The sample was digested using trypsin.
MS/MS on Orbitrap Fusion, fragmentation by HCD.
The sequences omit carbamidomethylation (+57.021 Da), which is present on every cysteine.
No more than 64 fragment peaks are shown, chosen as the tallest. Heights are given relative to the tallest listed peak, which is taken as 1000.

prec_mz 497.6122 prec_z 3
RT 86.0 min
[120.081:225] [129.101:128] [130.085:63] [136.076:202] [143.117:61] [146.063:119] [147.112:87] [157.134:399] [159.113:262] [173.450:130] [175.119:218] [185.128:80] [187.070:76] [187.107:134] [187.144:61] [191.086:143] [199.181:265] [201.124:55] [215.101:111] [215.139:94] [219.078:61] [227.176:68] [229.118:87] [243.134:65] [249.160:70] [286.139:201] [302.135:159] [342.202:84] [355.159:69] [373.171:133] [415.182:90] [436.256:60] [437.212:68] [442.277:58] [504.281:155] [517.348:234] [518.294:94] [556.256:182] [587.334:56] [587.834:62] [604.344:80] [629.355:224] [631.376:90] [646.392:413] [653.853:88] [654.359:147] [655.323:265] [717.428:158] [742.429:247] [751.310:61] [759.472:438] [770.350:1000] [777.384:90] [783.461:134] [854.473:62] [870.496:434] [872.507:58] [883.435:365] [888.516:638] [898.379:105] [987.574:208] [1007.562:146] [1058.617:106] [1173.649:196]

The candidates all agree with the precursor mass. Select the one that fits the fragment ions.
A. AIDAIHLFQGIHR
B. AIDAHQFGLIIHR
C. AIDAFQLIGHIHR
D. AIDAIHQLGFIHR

The answer is D, AIDAIHQLGFIHR.

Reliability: 0.99
What each peak is: 175.119 = y1 | 629.355 = y5 | 742.429 = y6 | 870.496 = y7 | 1007.562 = y8 | 504.281 = y8^2 | 653.853 = y11^2 | 185.128 = b2 | 587.834 = y10-NH3^2 | 157.134 = a2 | 437.212 = internal DAIH | 120.081 = Imm-F